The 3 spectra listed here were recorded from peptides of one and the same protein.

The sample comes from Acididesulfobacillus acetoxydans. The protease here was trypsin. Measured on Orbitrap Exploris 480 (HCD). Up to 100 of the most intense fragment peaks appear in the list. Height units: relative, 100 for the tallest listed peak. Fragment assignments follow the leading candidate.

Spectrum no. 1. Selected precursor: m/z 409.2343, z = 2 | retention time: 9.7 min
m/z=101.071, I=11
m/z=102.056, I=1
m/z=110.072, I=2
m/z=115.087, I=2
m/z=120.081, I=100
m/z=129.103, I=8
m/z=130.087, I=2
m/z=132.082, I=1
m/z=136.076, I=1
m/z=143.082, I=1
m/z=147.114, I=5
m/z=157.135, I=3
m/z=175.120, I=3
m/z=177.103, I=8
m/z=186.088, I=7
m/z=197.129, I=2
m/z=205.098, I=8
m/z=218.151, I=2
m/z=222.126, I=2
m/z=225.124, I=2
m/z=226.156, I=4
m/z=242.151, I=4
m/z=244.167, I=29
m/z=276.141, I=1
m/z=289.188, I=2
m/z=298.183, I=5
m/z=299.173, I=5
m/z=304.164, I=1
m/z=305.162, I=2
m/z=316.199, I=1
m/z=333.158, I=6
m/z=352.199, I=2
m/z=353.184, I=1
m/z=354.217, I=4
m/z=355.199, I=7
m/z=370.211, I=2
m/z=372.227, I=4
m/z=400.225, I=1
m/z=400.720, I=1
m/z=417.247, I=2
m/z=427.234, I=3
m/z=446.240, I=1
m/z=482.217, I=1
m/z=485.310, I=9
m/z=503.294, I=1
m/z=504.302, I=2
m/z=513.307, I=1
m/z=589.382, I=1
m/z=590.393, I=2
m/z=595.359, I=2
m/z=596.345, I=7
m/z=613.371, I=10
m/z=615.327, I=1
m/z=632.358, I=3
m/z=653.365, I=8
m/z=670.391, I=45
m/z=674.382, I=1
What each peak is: 147.114 = y(1); 244.167 = y(2); 372.227 = y(3); 485.310 = y(4); 613.371 = y(5); 670.391 = y(6); 205.098 = b(2); 333.158 = b(3); 446.240 = b(4); 129.103 = y(1)-H2O; 130.087 = y(1)-NH3; 226.156 = y(2)-H2O; 354.217 = y(3)-H2O; 355.199 = y(3)-NH3; 596.345 = y(5)-NH3; 653.365 = y(6)-NH3; 177.103 = a(2); 305.162 = a(3); 400.225 = precursor-H2O^2+; 400.720 = precursor-NH3^2+; 186.088 = int. GQ; 242.151 = int. QI; 299.173 = int. GQI; 370.211 = int. QIQ; 427.234 = int. GQIQ; 101.071 = immonium Q; 120.081 = immonium F
Proposed peptide: FGQIQPK
Probability: 99%

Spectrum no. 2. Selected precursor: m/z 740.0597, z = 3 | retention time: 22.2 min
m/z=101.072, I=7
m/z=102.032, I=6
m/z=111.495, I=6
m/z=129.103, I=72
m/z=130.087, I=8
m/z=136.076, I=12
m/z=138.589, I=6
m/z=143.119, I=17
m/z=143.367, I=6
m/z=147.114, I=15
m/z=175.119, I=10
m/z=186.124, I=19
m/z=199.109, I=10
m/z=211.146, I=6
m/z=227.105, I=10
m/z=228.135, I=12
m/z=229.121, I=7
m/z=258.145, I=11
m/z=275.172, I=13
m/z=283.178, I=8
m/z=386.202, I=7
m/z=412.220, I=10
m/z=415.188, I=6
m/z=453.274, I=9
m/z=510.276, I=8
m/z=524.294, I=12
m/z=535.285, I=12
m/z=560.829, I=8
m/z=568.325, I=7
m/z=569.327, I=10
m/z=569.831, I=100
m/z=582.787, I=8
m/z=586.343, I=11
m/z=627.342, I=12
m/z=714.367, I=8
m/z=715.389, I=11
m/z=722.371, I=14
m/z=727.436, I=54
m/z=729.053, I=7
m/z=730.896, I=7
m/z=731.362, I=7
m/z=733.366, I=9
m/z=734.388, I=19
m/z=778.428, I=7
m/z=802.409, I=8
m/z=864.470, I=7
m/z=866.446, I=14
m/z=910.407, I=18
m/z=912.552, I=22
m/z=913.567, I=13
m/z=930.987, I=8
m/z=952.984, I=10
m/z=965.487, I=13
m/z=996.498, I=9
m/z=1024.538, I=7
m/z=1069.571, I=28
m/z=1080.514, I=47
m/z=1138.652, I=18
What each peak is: 147.114 = y(1); 275.172 = y(2); 727.436 = y(6); 912.552 = y(8); 1138.652 = y(10); 569.831 = y(10)^2+; 627.342 = y(11)^2+; 866.446 = y(15)^2+; 1024.538 = y(18)^2+; 228.135 = b(3); 586.343 = b(6); 715.389 = b(7); 802.409 = b(8); 965.487 = b(9); 1080.514 = b(10); 129.103 = y(1)-H2O; 130.087 = y(1)-NH3; 258.145 = y(2)-NH3; 386.202 = y(3)-H2O; 560.829 = y(10)-H2O^2+; 568.325 = b(6)-H2O; 143.119 = a(2); 734.388 = precursor-NH3^3+; 186.124 = int. GK; 199.109 = int. PE-CO; 211.146 = int. PL; 227.105 = int. PE; 229.121 = int. VE; 283.178 = int. GKP; 412.220 = int. PEGK; 453.274 = int. PLLE; 101.072 = immonium Q; 136.076 = immonium Y
Proposed peptide: GLGMKVESYDPEGKPLLEQK
Probability: 99%

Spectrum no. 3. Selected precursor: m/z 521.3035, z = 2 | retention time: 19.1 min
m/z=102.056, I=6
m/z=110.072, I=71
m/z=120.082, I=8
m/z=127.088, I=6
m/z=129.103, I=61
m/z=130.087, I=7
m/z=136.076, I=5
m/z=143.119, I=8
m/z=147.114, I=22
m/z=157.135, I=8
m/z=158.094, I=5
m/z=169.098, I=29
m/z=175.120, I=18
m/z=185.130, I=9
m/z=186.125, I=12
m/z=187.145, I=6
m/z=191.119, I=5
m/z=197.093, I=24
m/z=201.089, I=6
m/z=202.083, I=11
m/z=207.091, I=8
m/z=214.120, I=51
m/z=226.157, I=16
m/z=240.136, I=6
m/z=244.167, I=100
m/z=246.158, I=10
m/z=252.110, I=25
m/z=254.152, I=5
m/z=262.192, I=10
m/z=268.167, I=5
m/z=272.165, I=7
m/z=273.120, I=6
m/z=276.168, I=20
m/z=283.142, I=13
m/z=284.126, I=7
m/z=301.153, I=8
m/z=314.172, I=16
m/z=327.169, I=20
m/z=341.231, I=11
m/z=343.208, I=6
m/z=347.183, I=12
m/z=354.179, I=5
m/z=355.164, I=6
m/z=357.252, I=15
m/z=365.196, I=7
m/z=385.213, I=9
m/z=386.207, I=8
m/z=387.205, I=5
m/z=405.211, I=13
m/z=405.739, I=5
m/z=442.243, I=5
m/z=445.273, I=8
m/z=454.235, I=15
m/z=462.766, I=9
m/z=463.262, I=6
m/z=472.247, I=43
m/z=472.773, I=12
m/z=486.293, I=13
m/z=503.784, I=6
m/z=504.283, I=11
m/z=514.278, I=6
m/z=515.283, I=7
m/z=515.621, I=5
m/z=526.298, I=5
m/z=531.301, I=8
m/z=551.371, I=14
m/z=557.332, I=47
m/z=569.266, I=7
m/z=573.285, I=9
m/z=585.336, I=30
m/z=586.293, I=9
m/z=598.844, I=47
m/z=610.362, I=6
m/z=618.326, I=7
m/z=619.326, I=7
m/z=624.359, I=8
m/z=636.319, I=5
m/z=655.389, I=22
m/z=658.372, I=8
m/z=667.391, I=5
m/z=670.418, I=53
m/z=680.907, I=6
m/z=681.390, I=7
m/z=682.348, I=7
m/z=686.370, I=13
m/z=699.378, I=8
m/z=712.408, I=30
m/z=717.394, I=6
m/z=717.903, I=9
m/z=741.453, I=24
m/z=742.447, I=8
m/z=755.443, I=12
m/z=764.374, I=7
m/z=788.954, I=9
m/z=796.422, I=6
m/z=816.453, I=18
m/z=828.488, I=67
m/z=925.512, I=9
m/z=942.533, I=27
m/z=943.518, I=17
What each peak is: 147.114 = y(1); 244.167 = y(2); 357.252 = y(3); 486.293 = y(4); 557.332 = y(5); 670.418 = y(6); 741.453 = y(7); 828.488 = y(8); 942.533 = y(9); 214.120 = b(2); 301.153 = b(3); 129.103 = y(1)-H2O; 130.087 = y(1)-NH3; 226.157 = y(2)-H2O; 405.739 = y(8)-H2O^2+; 925.512 = y(9)-NH3; 462.766 = y(9)-H2O^2+; 197.093 = b(2)-NH3; 283.142 = b(3)-H2O; 284.126 = b(3)-NH3; 354.179 = b(4)-H2O; 355.164 = b(4)-NH3; 186.125 = a(2); 273.120 = int. NSA; 314.172 = int. LAE; 385.213 = int. ALAE; 386.207 = int. NSAL; 102.056 = immonium E
Proposed peptide: VNSALAEIPK
Probability: 99%
Probably mixed in: ALRPLPEKFHGLTNVETR (4+), giving 175.120 = y(1); 185.130 = b(2); 276.168 = y(2); 341.231 = b(3); 405.211 = y(3); 504.283 = y(4); 551.371 = b(5); 618.326 = y(5)

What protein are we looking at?
Acetoacetate-CoA ligase/acetate-CoA ligase (DEACI_0118, A0A8S0WDS1).

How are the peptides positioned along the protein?
FGQIQPK (182-188), VNSALAEIPK (233-242), GLGMKVESYDPEGKPLLEQK (527-546).

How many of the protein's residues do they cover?
37 of its 735 residues (5%).